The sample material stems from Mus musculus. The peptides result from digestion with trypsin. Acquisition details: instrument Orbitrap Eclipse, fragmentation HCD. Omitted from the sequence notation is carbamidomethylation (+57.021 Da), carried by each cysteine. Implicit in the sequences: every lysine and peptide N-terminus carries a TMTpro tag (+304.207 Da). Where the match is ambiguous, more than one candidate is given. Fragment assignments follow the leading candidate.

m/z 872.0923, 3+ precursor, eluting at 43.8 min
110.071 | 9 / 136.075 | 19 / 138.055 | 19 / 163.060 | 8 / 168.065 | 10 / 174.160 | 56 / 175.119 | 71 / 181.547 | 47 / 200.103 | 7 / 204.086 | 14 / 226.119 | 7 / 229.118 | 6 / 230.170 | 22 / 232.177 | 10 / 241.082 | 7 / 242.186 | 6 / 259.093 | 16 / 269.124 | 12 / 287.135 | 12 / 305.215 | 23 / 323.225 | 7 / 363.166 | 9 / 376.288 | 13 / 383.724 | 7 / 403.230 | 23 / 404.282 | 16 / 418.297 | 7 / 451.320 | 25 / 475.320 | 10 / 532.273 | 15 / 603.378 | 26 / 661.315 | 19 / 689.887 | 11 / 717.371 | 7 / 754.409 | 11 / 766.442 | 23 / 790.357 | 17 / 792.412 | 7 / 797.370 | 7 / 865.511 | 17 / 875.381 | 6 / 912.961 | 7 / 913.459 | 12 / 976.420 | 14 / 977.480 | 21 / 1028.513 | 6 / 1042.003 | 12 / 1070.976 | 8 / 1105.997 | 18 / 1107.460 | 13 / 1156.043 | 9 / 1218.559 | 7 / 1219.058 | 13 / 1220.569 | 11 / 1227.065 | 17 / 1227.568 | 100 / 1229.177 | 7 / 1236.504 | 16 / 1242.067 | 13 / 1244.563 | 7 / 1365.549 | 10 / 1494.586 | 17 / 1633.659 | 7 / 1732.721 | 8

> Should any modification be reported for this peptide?
No.

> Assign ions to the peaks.
mz,ion
175.119,y1+ +R
403.230,y3+ +VE
532.273,y4+ +E
661.315,y5+ +E
790.357,y6+ +E
976.420,y8+ +GE
1107.460,y9+ +M
1236.504,y10+ +E
1365.549,y11+ +E
1494.586,y12+ +E
875.381,y14++ +VR
1105.997,y18++
404.282,b1+ +V
475.320,b2+ +A
603.378,b3+ +Q
766.442,b4+ +Y
865.511,b5+ +V
689.887,b9++
754.409,b10++ +E
912.961,b13++ +MGE
977.480,b14++ +E
1042.003,b15++ +E
1220.569,b18++ +EVE
287.135,y2-NH3+
1633.659,y13-NH3+
1732.721,y14-NH3+
376.288,a1+
200.103,int AQ
229.118,int EV
241.082,int EE-H2O
259.093,int EE
363.166,int AQY
136.075,immonium Y
305.215,intact tag
913.459,b13++ 13C

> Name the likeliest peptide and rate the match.
VAQYVVREEEMGEEEEVER
Match confidence: almost certain, 99%
Close rivals: none

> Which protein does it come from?
Chromodomain-helicase-DNA-binding protein 4 (Chd4, Q6PDQ2), residues 1275 to 1293.

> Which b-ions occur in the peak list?
b1, b2, b3, b4, b5, b9, b10, b13, b14, b15 and b18.